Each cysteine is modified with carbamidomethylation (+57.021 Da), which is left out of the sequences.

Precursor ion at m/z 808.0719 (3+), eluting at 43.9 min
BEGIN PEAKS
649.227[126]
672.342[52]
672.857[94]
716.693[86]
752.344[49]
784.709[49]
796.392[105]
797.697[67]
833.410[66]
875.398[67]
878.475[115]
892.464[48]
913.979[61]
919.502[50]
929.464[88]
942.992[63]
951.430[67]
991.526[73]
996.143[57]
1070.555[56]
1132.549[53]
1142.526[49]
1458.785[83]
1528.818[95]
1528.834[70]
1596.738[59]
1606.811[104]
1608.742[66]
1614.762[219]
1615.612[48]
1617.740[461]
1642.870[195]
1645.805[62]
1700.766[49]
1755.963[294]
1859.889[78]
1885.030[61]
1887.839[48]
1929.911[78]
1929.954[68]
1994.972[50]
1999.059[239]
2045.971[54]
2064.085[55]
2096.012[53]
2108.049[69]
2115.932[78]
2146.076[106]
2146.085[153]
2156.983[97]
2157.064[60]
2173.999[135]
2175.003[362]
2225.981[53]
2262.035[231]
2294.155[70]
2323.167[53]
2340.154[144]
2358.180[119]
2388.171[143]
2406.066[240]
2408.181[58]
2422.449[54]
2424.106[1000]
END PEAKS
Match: EFM(ox)NELNAISTVKPEELENAK - good, 90%
Error: +8.5 ppm | Share of listed intensity explained: 20% | Backbone bonds with an ion: 8 of 20 | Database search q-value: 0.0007 | Observed mass: 2421.194 Da | Stretches of unproven order: E1-F2, A8-I9, S10-K13, P14-K21
Peak annotations: 929.464 [y8] | 672.857 [y12^2] | 1528.818 [y14] | 1642.870 [y15] | 1755.963 [y16] | 878.475 [y16^2] | 942.992 [y17^2] | 1999.059 [y18] | 2146.076 [y19] | 991.526 [y18-NH3^2] | 649.227 [b5-H2O]
Another precursor seems to contribute: YSEDADVDRELNGFFKDNYK (3+, m/z 809.04): 1132.549 [y9] | 1645.805 [y13] | 1859.889 [y15] | 2045.971 [y17] | 2115.932 [b18] | 2175.003 [y18] | 2262.035 [y19]

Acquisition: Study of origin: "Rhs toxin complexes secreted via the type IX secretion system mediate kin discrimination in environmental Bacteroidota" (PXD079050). organism=Chryseobacterium nematophagum. Conditions of this sample: material: culture supernatant (secreted proteins); time: overnight culture; extract: TCA precipitation. Digestion was done with trypsin. The mass spectrometer was timsTOF HT.